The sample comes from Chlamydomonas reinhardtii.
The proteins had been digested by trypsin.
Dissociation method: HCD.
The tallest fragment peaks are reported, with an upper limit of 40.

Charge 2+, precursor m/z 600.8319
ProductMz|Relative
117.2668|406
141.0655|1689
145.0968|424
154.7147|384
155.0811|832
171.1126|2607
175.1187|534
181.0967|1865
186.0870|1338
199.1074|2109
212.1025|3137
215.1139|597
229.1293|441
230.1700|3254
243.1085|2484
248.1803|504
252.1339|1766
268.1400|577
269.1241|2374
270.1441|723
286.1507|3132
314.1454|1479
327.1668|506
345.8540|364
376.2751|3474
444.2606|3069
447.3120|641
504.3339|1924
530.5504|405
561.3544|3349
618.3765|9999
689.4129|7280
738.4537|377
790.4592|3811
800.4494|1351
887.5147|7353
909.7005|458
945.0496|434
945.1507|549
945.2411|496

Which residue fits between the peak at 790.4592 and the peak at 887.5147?
Gap: 97.0555 | Match: proline (P) | Residue mass: 97.0528

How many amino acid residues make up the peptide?
Residue count: 13.

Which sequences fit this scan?
GGAGAPTAGGGAK[TMT6plex]
Est. probability: 99%

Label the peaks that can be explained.
171.1126 → internal PT-CO
181.0967 → internal PT-H2O
186.0870 → b3
199.1074 → internal PT
215.1139 → a4
230.1700 → tag ion
243.1085 → b4
252.1339 → internal APT-H2O
270.1441 → internal APT
286.1507 → a5
314.1454 → b5
327.1668 → internal GAPT
376.2751 → y1
444.2606 → y8²⁺
447.3120 → y2
504.3339 → y3
561.3544 → y4
618.3765 → y5
689.4129 → y6
790.4592 → y7
887.5147 → y8

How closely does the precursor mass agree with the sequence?
The theoretical value, m/z 600.8303, yields a relative error of +2.6 ppm.

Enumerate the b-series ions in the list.
b3, b4 and b5.

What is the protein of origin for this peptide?
adenylate kinase (CHLRE_12g519950v5, A0A2K3D425), residues 2339 to 2351.